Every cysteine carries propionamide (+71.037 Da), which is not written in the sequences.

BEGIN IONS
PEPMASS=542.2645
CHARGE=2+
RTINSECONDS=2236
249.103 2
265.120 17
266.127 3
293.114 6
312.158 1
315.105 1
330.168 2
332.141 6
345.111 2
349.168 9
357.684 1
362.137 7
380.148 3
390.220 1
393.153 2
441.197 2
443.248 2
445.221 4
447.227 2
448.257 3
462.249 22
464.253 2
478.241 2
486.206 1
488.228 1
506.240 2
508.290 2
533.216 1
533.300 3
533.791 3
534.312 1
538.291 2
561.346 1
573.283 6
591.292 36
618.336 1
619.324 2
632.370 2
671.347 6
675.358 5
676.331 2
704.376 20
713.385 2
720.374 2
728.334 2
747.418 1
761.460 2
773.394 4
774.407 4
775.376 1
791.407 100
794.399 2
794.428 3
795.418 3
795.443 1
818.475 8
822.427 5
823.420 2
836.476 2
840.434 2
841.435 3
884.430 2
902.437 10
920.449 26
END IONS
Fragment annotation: 349.168 [y2] | 462.249 [y3] | 591.292 [y4] | 704.376 [y5] | 791.407 [y6] | 920.449 [y7] | 293.114 [b2] | 380.148 [b3] | 332.141 [y2-17] | 445.221 [y3-17] | 573.283 [y4-18] | 773.394 [y6-18] | 902.437 [y7-18] | 362.137 [b3-18] | 265.120 [a2] | 312.158 [int ESL-18] | 330.168 [int ESL] | 443.248 [int SLEL]
Candidate peptides: {"YESLELCR": "secure"}
Modified residues: only the fixed ones | Theoretical neutral mass: 1082.5066 Da | Share of listed intensity explained: 73% | Protein match: Clathrin heavy chain 1 (CLTC, Q00610) | Organism: Homo sapiens | Order not fixed by the main ion series: C7-R8

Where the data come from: Taxon: Homo sapiens. Sample details: material: cerebral cortex; clinical group: chronic traumatic encephalopathy; extract: sarkosyl-insoluble fraction. The peptides come from proteins digested with trypsin. Spectrometer: timsTOF Pro.